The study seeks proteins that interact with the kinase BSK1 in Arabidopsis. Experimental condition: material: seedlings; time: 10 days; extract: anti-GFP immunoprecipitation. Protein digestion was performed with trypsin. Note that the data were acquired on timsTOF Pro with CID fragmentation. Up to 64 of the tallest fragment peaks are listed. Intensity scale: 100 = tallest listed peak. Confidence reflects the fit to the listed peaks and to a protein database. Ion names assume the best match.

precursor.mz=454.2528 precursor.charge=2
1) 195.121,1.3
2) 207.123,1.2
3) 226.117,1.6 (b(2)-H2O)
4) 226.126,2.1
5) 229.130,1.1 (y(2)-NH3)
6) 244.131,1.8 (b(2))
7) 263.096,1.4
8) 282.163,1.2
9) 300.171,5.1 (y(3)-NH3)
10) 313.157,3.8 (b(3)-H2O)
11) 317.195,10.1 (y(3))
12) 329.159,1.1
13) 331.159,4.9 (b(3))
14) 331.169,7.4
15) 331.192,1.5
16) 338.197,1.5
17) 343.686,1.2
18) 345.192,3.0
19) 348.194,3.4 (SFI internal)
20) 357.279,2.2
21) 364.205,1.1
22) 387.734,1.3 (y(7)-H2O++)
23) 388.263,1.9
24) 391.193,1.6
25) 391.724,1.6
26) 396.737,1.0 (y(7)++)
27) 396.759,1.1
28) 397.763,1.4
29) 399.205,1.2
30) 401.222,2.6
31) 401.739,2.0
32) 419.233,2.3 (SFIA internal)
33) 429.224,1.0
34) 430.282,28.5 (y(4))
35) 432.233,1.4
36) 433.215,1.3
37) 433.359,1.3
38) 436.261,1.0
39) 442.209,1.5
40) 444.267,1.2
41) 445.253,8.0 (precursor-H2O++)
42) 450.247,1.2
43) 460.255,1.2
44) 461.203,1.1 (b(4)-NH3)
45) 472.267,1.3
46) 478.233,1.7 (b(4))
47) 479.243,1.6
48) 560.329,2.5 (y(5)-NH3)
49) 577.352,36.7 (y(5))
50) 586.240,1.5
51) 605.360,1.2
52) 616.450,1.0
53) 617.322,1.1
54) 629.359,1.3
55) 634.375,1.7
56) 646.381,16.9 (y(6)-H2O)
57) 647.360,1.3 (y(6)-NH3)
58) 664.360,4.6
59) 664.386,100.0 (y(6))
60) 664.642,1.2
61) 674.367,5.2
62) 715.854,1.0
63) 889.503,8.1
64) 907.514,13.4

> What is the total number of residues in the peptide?
Number of residues: 8.

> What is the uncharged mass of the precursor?
That works out to 906.491 Da: (m/z − 1.00728) × 2.

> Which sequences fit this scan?
DKSFIAAR, very strong